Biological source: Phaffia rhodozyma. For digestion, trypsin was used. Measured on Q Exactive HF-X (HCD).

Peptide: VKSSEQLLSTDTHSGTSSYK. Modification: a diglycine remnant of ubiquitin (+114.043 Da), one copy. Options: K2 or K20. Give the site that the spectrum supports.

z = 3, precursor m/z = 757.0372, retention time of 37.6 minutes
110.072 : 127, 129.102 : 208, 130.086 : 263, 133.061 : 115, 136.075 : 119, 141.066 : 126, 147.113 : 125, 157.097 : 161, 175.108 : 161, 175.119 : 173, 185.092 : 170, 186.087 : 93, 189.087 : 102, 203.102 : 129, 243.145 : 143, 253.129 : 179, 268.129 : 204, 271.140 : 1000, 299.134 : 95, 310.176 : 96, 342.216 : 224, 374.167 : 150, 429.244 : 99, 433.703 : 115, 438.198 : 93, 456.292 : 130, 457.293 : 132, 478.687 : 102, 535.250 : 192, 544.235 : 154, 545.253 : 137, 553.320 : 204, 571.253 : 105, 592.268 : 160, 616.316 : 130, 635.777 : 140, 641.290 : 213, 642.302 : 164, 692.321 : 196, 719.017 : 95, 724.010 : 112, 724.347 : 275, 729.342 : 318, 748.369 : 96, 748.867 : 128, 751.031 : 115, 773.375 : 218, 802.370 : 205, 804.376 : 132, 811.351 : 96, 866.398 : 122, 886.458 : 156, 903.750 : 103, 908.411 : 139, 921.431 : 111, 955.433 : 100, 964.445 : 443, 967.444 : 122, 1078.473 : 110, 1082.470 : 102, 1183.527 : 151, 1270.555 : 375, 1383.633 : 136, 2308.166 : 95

VK[GG]SSEQLLSTDTHSGTSSYK, with K2 as the site. Ion(s) y7 at 729.342, y18(2+) at 964.445 and y12 at 1270.555: match for K2, no match for K20.

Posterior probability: 99%
Marked peaks:
147.11 → y1 +K
310.18 → y2 +Y
642.30 → y6
729.34 → y7 +S
866.40 → y8 +H
433.70 → y8(2+)
967.44 → y9 +T
1082.47 → y10 +D
1183.53 → y11 +T
592.27 → y11(2+)
1270.56 → y12 +S
635.78 → y12(2+)
1383.63 → y13 +L
692.32 → y13(2+)
748.87 → y14(2+) +L
964.45 → y18(2+)
724.01 → y19(3+) +K[GG]
342.22 → b2 +VK[GG]
429.24 → b3 +S
773.38 → b6 +SEQ
886.46 → b7 +L
129.10 → y1-H2O
130.09 → y1-NH3
804.38 → y15-NH3(2+)
955.43 → y18-H2O(2+)
751.03 → precursor-H2O(3+)
189.09 → internal ST
110.07 → imm(H)
136.08 → imm(Y)
724.35 → y19(3+) isotope